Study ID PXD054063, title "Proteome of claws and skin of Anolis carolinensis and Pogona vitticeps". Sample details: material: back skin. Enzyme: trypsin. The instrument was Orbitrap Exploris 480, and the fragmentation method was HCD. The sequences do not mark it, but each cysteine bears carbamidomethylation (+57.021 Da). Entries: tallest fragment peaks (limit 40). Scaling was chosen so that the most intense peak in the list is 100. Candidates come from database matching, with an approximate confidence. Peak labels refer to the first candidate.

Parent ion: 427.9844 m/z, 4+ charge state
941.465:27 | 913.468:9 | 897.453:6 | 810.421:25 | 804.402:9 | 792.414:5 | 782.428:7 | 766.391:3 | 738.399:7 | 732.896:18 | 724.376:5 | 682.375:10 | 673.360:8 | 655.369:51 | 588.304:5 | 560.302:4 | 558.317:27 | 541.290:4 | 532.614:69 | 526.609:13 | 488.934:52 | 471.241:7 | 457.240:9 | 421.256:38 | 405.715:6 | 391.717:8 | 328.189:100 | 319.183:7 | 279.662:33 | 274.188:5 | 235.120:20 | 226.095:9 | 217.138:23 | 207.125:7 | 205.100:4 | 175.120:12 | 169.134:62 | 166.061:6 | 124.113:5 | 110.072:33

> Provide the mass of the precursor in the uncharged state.
The value is 1707.908 Da, the product of (m/z − 1.00728) and 4.

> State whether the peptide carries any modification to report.
No, there is none to report.

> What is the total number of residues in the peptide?
Number of residues: 14.

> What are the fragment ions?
{"y(1) +R": 175.120, "y(2) +V": 274.188, "y(3) +F": 421.256, "y(4) +H": 558.317, "y(4)^2+": 279.662, "y(5) +P": 655.369, "y(5)^2+": 328.189, "y(11)^2+": 682.375, "y(12)^2+ +T": 732.896, "y(12)^3+": 488.934, "y(13)^3+ +M": 532.614, "y(4)-NH3": 541.290, "y(9)-NH3^2+": 560.302, "a(2)": 217.138, "internal-HP-CO": 207.125, "internal-HP": 235.120, "imm H": 110.072}

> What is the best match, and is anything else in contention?
* LMTNLRSTHPHFVR [0.85]
* LMSNLRTTHPHFVR [0.10]

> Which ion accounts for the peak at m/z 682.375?
m/z 682.375 is assigned as y(11)^2+, that is, the last 11 residues (NLRSTHPHFVR), charge 2+.

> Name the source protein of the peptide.
Myosin heavy chain 13 (LOC100555977, A0A803SPP2, Anolis carolinensis), residues 660 to 673; the same sequence is also encoded elsewhere (other genes: 6).

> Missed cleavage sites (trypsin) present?
1, namely after R6.